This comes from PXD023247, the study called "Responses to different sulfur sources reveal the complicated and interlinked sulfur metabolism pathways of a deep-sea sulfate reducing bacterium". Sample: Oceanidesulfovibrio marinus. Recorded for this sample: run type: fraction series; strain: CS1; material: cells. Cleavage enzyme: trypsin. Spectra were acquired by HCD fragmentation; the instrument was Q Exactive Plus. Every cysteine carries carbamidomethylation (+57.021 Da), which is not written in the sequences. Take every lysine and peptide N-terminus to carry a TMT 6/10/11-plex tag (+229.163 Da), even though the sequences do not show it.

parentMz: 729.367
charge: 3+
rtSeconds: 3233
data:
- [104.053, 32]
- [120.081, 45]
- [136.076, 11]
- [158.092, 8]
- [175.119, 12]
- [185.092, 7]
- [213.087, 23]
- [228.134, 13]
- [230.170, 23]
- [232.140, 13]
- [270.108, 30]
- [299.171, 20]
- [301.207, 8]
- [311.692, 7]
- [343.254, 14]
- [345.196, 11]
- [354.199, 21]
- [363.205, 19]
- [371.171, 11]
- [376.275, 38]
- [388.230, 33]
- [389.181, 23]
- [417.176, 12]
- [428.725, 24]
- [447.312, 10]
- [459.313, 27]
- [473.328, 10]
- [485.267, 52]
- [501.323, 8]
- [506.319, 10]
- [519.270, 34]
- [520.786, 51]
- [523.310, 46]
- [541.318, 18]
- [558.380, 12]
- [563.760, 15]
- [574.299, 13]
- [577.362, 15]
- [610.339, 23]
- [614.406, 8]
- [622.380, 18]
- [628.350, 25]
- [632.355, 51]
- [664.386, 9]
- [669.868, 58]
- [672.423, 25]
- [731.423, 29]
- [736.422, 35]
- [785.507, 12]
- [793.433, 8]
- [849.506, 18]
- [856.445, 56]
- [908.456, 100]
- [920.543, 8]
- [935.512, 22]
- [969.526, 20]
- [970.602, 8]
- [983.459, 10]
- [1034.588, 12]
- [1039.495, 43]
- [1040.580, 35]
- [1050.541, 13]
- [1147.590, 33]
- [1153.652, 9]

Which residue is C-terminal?
Arginine, symbol R.

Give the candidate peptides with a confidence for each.
LYASEDMPDGFVIMGVGR
ID confidence: 99%

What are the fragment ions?
ion	m/z
imm(M)	104.053
imm(F)	120.081
imm(Y)	136.076
y1-NH3	158.092
y1	175.119
tag ion	230.170
y2	232.140
internal PDG	270.108
b1	343.254
y4	388.230
internal PDGF	417.176
b2	506.319
y5	519.270
y11^2	574.299
y6	632.355
b4	664.386
y7	731.423
b5	793.433
b6	908.456
y9	935.512
b7	1039.495
y10	1050.541
y11	1147.590

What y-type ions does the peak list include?
y1, y2, y4, y5, y6, y7, y9, y10 and y11.

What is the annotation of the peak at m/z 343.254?
Peak m/z 343.254 -> b1: the first residue (L), charge 1+.